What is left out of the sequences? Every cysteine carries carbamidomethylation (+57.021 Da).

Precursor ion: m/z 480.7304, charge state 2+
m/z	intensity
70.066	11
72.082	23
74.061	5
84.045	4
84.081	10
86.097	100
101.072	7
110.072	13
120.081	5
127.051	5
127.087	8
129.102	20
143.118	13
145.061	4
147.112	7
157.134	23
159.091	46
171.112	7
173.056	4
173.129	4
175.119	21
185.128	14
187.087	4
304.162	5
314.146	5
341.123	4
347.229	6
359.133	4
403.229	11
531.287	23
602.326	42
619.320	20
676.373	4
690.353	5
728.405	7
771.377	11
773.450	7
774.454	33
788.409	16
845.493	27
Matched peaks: imm. W (159.091); y5 (602.326); imm. V (72.082); y4 (531.287); y1 (175.119); y6 (788.409); y3 (403.229); y6-NH3 (771.377); imm. Q (101.072); y2 (304.162); b3-H2O (341.123); b3 (359.133); imm. E-H2O (84.045); b2 (173.056); a2 (145.061)
Rank 1: GDWAQVER - 0.99
PTMs: none
Intensity explained: 38%
Bonds covered: 6 of 7
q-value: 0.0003
Source protein: 2-dehydro-3-deoxy-phosphogluconate aldolase (eda, O68283)
Organism: Pseudomonas aeruginosa
Residues the ladder does not order: G1-D2

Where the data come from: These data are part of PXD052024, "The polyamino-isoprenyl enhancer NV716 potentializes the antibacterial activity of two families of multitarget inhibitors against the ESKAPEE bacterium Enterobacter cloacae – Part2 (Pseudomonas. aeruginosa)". The sample was obtained from Pseudomonas aeruginosa BWHPSA046. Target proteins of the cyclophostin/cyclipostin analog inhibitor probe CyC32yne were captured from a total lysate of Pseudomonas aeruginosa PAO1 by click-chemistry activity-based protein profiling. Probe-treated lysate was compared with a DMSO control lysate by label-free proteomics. Conditions of this sample: strain: PAO1; material: total cell lysate; extract: streptavidin enrichment of desthiobiotin-clicked proteins. Enzyme: trypsin. The measurements were made on Q Exactive Plus. Fragment peaks have been charge-reduced to 1+ wherever their charge could be determined.